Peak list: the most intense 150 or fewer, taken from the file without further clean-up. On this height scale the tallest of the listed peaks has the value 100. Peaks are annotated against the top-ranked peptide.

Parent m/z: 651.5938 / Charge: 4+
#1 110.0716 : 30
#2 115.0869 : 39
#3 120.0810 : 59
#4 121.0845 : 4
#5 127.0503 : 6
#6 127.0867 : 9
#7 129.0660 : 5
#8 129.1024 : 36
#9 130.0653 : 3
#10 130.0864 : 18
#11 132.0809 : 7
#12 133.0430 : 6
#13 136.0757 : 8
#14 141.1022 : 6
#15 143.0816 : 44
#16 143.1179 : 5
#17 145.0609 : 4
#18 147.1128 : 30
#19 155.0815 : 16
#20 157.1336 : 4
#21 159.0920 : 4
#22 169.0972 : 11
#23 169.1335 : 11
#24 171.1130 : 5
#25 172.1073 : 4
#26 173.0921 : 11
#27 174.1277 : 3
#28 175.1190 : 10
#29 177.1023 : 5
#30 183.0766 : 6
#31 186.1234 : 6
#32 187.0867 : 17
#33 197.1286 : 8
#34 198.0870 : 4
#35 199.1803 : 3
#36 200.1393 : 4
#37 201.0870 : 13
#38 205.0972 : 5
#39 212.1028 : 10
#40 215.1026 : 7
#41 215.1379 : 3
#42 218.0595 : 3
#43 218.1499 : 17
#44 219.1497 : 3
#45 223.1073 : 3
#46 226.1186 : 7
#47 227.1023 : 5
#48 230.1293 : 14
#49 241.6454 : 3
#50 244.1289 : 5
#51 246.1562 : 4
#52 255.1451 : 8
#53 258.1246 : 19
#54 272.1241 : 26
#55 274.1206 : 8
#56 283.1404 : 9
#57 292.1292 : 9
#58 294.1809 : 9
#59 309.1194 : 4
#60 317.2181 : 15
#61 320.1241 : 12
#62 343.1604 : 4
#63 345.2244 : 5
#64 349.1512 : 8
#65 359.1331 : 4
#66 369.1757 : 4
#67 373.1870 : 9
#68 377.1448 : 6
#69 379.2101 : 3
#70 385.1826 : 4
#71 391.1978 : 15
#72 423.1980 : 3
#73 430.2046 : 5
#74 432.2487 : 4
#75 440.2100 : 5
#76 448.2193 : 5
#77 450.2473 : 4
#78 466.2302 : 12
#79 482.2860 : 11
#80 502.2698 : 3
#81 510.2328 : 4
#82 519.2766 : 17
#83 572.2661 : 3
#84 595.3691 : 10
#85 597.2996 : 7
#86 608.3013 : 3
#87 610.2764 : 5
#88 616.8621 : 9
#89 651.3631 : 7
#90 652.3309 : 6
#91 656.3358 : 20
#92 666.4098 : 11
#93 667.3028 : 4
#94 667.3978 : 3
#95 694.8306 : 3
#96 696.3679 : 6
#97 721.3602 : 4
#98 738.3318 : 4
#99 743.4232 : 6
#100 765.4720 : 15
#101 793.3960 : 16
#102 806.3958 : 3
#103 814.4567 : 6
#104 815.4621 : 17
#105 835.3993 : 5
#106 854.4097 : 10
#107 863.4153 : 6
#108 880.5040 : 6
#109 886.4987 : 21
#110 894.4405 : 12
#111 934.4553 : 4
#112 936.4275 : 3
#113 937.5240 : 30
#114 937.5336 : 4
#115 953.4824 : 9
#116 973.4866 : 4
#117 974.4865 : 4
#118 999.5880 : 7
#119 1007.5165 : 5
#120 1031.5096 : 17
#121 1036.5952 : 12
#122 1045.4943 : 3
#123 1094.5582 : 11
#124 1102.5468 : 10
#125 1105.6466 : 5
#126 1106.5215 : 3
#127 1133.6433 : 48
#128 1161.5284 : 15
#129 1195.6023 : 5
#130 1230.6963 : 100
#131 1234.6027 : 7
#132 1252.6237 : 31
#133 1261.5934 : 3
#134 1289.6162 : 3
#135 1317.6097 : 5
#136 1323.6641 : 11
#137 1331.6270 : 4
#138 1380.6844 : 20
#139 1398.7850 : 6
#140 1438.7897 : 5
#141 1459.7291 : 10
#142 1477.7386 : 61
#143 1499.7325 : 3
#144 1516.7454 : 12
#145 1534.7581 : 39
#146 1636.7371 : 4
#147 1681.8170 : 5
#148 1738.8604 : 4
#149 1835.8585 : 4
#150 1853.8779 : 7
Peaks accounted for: immonium H 110.07, a2 115.09, immonium C(cam) 133.04, b2 143.08, y1 175.12, y4^2 241.65, a3 244.13, y2 246.16, b3 272.12, int(PVP) 294.18, b4 343.16, y3 345.22, int(PVGD) 369.18, int(GALH) 379.21, int(PPVGD) 466.23, y4 482.29, y5 595.37, y6 666.41, y7 765.47, y8 880.50, y9 937.52, y10 1036.60, y11 1133.64, y12 1230.70, y14 1398.79
Sequence: AAEAGC(cam)AGALHPVPAPPVGDVALHVAR, very high, 99%
Modified residues: carbamidomethylation on C6; Chemical formula: C114H183N35O33S; Theoretical neutral mass: 2602.3438 Da; Explained intensity: 29%; Bond coverage: 16 of 26; Observed mass: 2602.346 Da; Order taken from the database: G5-V13, P14-A15

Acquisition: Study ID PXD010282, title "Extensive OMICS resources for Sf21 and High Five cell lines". The study covers Spodoptera frugiperda and Trichoplusia ni. Sample conditions: strain: Sf21; material: cells; extract: tryptic peptides, high pH reversed-phase prefractionated; method: MaxQuant Andromeda peak list, HCD FTMS. Cleavage enzyme: trypsin. Peaks come from MaxQuant's processed lists, in which most multiply charged fragments are given as 1+.